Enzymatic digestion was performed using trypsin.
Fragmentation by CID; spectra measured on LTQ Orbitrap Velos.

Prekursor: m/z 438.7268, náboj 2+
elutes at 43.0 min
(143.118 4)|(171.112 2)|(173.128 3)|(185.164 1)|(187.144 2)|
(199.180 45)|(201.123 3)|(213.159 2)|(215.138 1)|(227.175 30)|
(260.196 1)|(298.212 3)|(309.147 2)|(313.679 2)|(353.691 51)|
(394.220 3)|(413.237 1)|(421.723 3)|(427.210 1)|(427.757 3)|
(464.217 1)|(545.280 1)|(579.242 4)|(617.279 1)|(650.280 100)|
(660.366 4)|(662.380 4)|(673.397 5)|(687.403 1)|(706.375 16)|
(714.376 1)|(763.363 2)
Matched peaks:
464.217: y4+
579.242: y5+
650.280: y6+
763.363: y7+
227.175: b2+
298.212: b3+
413.237: b4+
199.180: a2+
Matches:
1. LIADAMDK - 98%
PTMs: none
Precursor mass error: -3.7 ppm
Explained intensity: 61%
Measured neutral mass: 875.439 Da
Residues whose order the peaks leave open: A5-K8